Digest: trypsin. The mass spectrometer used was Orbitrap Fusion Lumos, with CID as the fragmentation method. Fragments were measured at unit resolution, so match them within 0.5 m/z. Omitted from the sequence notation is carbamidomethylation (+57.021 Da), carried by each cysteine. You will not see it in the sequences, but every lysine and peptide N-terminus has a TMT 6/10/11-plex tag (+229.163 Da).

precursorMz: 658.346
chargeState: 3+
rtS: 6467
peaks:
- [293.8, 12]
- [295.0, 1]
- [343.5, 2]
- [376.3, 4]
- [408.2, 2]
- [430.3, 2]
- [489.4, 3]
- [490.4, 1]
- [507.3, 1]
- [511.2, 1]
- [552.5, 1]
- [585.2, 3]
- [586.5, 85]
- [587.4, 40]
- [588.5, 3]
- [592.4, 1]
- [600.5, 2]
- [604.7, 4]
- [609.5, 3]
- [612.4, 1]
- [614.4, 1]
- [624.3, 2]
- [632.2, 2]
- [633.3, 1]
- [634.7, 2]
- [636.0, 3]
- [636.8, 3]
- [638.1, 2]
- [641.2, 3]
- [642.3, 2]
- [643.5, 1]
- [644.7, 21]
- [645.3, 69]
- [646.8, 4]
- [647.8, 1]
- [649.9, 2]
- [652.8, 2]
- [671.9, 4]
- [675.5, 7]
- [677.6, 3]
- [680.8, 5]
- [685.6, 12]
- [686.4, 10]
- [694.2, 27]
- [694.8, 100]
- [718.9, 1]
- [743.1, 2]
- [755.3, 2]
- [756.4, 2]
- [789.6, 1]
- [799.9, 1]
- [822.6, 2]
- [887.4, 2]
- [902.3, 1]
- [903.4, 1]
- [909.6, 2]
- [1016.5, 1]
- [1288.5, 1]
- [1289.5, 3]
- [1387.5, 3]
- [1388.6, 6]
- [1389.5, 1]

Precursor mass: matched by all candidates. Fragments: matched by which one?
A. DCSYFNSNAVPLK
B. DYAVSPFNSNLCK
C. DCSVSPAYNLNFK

DCSYFNSNAVPLK, listed as A. Matched b and y ions by option: 14 for A, 3 for B and 3 for C.

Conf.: confident, 99%
Ions assigned: y1 at 376.3; y2 at 489.4; y3 at 586.5; y3²⁺ at 293.8; y4²⁺ at 343.5; b6 at 1016.5; b9²⁺ at 644.7; b10 at 1387.5; b10²⁺ at 694.2; b8-H2O²⁺ at 600.5; b9-H2O²⁺ at 636.0; y4 or b10-H2O²⁺ at 685.6; y2 M+1 at 490.4; y3 M+1 at 587.4